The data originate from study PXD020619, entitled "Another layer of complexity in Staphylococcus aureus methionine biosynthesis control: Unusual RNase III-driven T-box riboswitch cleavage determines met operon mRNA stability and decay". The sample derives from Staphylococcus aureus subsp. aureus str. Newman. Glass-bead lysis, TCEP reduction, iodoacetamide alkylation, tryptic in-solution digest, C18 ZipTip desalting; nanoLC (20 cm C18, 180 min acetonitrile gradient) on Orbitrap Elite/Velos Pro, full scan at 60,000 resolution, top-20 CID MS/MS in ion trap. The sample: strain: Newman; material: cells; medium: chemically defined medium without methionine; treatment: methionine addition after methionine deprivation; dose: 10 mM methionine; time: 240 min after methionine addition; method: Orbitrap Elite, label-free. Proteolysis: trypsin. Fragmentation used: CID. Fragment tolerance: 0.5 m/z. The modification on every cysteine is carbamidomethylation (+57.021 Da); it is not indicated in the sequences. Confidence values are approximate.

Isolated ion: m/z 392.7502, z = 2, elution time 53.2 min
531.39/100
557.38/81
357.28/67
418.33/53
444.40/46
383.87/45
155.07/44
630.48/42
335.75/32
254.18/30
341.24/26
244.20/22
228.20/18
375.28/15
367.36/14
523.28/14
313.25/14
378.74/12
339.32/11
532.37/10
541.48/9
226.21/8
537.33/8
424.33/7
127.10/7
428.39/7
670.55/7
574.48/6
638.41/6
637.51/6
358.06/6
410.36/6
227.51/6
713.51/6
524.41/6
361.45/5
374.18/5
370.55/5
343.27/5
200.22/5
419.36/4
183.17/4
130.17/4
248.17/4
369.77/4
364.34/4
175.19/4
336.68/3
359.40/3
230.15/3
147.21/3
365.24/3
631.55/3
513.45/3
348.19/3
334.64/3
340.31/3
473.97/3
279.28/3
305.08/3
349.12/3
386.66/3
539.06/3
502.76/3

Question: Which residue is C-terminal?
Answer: That is lysine (K).

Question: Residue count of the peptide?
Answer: Length: 8 residues.

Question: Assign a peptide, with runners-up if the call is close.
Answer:
1) GGIISIPK | near certain, 99%

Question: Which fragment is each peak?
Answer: 147.21 y1 | 200.22 a3 | 226.21 y2-18 | 228.20 b3 | 244.20 y2 | 313.25 a4 | 335.75 y6^2+ | 339.32 y3-18 | 341.24 b4 | 357.28 y3 | 383.87 parent-18^2+ | 410.36 b5-18 | 428.39 b5 | 444.40 y4 | 523.28 b6-18 | 524.41 b6-18 M+1 | 541.48 b6 | 557.38 y5 | 638.41 b7 | 670.55 y6

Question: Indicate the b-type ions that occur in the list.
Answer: b3, b4, b5, b6 and b7.

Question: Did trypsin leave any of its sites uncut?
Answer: No missed sites.

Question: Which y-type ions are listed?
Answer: y1, y2, y3, y4, y5 and y6.

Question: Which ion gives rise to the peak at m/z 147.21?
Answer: The ion observed at m/z 147.21 is y1. It represents the last residue (K), charge 1+.